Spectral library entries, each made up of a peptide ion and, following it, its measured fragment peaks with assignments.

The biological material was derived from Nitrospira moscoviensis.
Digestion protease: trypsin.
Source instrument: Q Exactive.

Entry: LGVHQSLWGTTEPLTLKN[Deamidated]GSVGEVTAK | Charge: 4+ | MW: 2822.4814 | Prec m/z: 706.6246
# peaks
203.102 11,
211.143 24,
213.159 58,
214.117 60,
218.149 23 (y2),
224.102 23,
228.133 27,
231.096 15,
240.133 12,
242.112 15,
257.158 11,
266.123 16,
270.179 11 (b3),
285.154 64,
285.191 16,
294.180 23 (internal-PLT-H2O),
312.190 33 (internal-PLT),
313.189 15,
319.196 35 (y3),
327.201 36,
339.203 17,
353.148 12,
354.211 18,
356.228 27,
384.222 60,
398.233 18,
404.249 14,
418.264 18 (y4),
425.274 13 (internal-PLTL),
469.312 14,
497.307 23,
535.292 30 (b5),
545.789 10 (y11++),
581.805 11 (b11-H2O++),
604.324 49 (y6),
622.328 36 (b6),
652.854 18 (y13++),
710.414 11,
717.401 27 (b7-H2O),
735.412 51 (b7),
757.920 65 (y15++),
760.884 11,
765.374 16,
813.432 11 (y16-H2O++),
847.449 47 (y9),
873.464 11,
894.425 11,
921.499 19 (b8),
944.470 11 (y10-H2O),
951.999 13 (y19++),
952.493 29 (y19++ isotope),
962.474 81 (y10),
978.516 18 (b9),
995.467 26,
1048.466 11,
1066.495 23,
1090.565 33 (y11),
1137.534 18,
1194.561 100,
1203.649 11 (y12),
1293.633 27,
1304.702 10 (y13),
1407.674 38,
1520.759 29
$$$$
Certainty: firm, 99%